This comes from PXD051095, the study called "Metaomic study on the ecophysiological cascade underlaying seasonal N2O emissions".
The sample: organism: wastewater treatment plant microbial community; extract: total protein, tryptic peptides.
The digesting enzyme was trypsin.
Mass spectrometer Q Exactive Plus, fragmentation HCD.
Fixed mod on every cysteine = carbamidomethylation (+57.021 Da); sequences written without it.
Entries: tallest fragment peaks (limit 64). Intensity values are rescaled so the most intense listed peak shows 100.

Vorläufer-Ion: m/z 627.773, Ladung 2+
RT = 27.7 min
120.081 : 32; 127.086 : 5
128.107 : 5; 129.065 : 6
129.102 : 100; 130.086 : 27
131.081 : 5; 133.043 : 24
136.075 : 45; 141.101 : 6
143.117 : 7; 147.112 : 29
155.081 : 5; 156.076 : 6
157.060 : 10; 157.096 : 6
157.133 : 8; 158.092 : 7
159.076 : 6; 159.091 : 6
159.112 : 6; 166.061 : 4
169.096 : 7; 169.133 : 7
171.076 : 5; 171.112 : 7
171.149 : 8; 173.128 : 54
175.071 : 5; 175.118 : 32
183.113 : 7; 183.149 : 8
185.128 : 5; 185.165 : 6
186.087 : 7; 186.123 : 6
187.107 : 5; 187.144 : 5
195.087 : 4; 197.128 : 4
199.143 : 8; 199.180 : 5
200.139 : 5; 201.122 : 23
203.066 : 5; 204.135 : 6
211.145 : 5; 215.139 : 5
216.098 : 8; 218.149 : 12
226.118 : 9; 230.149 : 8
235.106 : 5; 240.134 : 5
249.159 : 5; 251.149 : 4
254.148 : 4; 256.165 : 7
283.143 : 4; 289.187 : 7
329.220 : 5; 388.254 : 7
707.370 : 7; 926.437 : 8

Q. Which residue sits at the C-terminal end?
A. Lysine, written K.

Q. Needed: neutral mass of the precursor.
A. Take the m/z, subtract 1.00728, multiply what remains by 2, and you get 1253.531 Da.

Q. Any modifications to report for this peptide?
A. The answer is no.

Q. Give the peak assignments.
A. 147.112 [y1], 218.149 [y2], 289.187 [y3], 388.254 [y4], 707.370 [y7], 203.066 [b2], 129.102 [y1-H2O], 130.086 [y1-NH3], 200.139 [y2-H2O], 201.122 [y2-NH3], 175.071 [a2], 120.081 [immonium F], 133.043 [immonium C(cam)]

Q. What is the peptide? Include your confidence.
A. SDCNAGFDVAAK (confidence 0.99)

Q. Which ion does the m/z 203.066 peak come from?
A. Ion b2 is the peak at m/z 203.066: the first 2 residues (SD), charge 1+.